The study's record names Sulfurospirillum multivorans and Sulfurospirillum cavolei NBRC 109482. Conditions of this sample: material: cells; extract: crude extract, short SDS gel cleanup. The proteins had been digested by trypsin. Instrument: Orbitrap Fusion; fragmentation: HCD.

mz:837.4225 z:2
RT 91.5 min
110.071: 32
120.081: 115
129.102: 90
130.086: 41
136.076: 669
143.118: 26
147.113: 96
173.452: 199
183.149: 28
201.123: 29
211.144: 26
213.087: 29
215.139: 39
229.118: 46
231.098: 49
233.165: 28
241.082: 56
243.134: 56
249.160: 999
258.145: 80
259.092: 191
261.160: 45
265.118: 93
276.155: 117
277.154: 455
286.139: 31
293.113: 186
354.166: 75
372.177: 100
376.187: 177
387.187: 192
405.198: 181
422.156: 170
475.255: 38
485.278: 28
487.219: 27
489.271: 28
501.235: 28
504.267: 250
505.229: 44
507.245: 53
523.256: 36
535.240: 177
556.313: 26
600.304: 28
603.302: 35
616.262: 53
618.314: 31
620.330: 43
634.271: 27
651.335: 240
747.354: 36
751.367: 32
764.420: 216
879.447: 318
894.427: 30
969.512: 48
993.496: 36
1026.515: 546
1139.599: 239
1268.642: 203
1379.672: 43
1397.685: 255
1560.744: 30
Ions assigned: 249.160 = a(2); 136.076 = imm Y; 1026.515 = y(8); 277.154 = b(2); 879.447 = y(7); 1397.685 = y(11); 504.267 = y(4); 651.335 = y(5); 1139.599 = y(9); 764.420 = y(6); 1268.642 = y(10); 387.187 = y(3)-18; 259.092 = internal-EE; 293.113 = internal-YE; 405.198 = y(3); 535.240 = b(4); 376.187 = internal-LFD; 422.156 = internal-YEE; 276.155 = y(2); 120.081 = imm F; 372.177 = internal-EEL; 147.113 = y(1); 265.118 = internal-YE-28; 129.102 = y(1)-18; 258.145 = y(2)-18; 354.166 = internal-EEL-18; 243.134 = internal-EL; 241.082 = internal-EE-18; 507.245 = a(4); 231.098 = internal-EE-28; 229.118 = internal-DL; 261.160 = internal-LF; 505.229 = internal-ELFD; 1379.672 = y(11)-18; 130.086 = y(1)-17; 215.139 = internal-EL-28; 475.255 = internal-DLFV; 523.256 = internal-FDLF; 1560.744 = y(12); 201.123 = internal-DL-28; 233.165 = internal-LF-28; 489.271 = internal-LFDL
Candidate: LYEELFDLFVEEK
Reliability: 99%
PTMs: none | Elemental formula: C80H116N14O25 | Calculated mass: 1672.8236 Da | Matched intensity: 89% | Backbone bonds with an ion: 12 of 12 | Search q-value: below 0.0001 | Precursor neutral mass: 1672.830 Da | Stretches of unproven order: none